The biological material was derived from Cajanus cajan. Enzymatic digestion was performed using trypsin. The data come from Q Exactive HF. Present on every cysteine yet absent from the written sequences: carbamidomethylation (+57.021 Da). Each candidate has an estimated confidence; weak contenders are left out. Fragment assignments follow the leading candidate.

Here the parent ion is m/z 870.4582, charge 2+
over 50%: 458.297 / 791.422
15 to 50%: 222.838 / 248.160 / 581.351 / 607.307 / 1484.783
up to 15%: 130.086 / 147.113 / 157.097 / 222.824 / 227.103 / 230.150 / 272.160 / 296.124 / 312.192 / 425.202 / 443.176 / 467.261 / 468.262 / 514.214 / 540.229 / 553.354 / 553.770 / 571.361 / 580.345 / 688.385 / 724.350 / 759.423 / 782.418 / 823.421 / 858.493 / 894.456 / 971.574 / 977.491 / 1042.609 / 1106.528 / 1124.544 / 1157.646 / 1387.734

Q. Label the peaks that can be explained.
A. 147.11 (y1 +K), 248.16 (y2 +T), 458.30 (y4 +PL), 688.39 (y6 +TE), 759.42 (y7 +A), 858.49 (y8 +V), 971.57 (y9 +L), 1042.61 (y10 +A), 1157.65 (y11 +D), 1387.73 (y13 +TE), 1484.78 (y14 +P), 791.42 (y15^2+ +P), 130.09 (y1-NH3), 230.15 (y2-H2O), 782.42 (y15-H2O^2+), 227.10 (EP internal), 272.16 (VAT internal), 312.19 (PLT internal), 425.20 (PPTE internal), 443.18 (PTED internal), 514.21 (PTEDA internal), 540.23 (PPTED internal)

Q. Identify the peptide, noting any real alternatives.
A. ASPPTEDALVATEPLTK - very strong, 99%

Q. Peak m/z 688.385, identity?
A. The ion y6 gives the peak at m/z 688.385; it corresponds to the last 6 residues (TEPLTK), charge 1+.